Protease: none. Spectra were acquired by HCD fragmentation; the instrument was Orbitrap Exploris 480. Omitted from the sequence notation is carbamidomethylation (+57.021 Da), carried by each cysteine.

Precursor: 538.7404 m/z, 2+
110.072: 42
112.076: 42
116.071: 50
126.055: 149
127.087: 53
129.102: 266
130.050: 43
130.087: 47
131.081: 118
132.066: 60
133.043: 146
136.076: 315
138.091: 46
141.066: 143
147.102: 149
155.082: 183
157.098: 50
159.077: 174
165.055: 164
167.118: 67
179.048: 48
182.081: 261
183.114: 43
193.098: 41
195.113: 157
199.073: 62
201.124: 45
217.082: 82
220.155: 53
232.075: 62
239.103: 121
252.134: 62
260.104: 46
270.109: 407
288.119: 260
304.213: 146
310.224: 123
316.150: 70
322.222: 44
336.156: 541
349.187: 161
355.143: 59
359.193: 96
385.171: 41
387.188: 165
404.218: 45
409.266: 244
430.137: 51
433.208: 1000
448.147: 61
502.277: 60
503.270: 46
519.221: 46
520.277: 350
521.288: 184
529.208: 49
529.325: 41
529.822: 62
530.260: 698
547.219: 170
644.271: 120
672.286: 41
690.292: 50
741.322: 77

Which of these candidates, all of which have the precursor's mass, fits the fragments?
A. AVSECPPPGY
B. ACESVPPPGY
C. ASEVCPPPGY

Choose C, ASEVCPPPGY.

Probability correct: 0.99
Assignments: y1+ at 182.081, y2+ at 239.103, y3+ at 336.156, y4+ at 433.208, y5+ at 530.260, y6+ at 690.292, b2+ at 159.077, b3+ at 288.119, b4+ at 387.188, b5+ at 547.219, b6+ at 644.271, b7+ at 741.322, b2-H2O+ at 141.066, b3-H2O+ at 270.109, b5-H2O+ at 529.208, a2+ at 131.081, a4+ at 359.193, a5+ at 519.221, internal PG-CO at 127.087, internal PG at 155.082, internal PP-CO at 167.118, internal PP at 195.113, internal SE-H2O at 199.073, internal SE at 217.082, internal PPG at 252.134, internal SEV at 316.150, internal PPPG at 349.187, internal CPP at 355.143, immonium C(cam) at 133.043, immonium Y at 136.076